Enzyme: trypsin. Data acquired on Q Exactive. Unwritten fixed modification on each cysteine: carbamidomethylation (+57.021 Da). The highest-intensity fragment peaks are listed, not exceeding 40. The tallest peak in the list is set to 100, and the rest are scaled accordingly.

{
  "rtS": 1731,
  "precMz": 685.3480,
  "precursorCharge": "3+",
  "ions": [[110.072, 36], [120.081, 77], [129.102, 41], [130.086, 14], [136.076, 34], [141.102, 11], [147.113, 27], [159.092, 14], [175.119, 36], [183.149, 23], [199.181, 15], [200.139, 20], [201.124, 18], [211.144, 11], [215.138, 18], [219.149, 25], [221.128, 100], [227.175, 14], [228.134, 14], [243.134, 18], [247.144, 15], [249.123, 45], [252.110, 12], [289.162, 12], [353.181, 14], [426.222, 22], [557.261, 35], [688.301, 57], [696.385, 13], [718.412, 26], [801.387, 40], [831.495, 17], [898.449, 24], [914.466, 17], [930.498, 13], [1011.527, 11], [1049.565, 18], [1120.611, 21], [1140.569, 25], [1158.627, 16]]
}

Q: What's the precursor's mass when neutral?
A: The m/z less the proton mass (1.00728), all multiplied by 3, is 2053.022 Da.

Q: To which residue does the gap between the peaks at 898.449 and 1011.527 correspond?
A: The step is 113.078; leucine or isoleucine (L/I) has residue mass 113.084 and matches it.

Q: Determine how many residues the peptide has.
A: A total of 17 residues.

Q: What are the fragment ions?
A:
* 110.072 = H immonium
* 120.081 = F immonium
* 175.119 = y1
* 199.181 = internal-LL-CO
* 215.138 = internal-LE-CO
* 219.149 = a2
* 227.175 = internal-LL
* 243.134 = internal-LE
* 247.144 = b2
* 252.110 = internal-HN
* 289.162 = y2
* 426.222 = y3
* 557.261 = y4
* 688.301 = y5
* 696.385 = b6
* 801.387 = y6
* 898.449 = b8
* 914.466 = y7
* 1011.527 = b9
* 1140.569 = b10

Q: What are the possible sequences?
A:
  FVVHNVSDLELLMMHNR (99%)

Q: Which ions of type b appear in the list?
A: b2, b6, b8, b9 and b10.

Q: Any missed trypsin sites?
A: Zero.